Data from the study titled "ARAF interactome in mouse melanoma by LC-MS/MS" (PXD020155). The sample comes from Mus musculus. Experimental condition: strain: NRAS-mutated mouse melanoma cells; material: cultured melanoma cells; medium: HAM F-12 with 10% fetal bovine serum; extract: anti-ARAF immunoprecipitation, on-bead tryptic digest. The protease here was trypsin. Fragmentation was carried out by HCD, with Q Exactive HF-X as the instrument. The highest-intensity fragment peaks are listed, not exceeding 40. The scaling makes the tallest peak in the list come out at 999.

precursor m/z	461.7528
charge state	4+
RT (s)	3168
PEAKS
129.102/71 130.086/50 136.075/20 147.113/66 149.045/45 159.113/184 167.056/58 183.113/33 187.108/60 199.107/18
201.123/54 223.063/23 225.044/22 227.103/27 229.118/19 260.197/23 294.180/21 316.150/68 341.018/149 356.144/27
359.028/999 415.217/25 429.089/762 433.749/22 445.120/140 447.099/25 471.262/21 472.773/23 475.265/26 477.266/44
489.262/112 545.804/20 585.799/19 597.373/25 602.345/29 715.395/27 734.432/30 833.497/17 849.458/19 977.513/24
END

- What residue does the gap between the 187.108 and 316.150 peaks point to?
  Peak-to-peak difference 129.042; matches glutamate (E), residue mass 129.043.

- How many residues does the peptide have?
  It contains 16 residues.

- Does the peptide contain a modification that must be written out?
  No, none.

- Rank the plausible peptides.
  SVEVPEELQVHSHLLK
Confidence: 0.99
Competing matches: -

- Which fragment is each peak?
  129.102 y1-18, 130.086 y1-17, 147.113 y1, 159.113 a2, 187.108 b2, 260.197 y2, 316.150 b3, 356.144 int(PEE), 415.217 b4, 472.773 y8-17^2+, 477.266 y12^3+, 597.373 y5, 602.345 y10^2+, 715.395 y12^2+, 734.432 y6, 833.497 y7

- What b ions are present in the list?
  b2, b3 and b4.

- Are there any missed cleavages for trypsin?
  No site was missed.

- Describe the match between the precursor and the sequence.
  The mass error is -1.0 ppm, as the calculated m/z is 461.7533.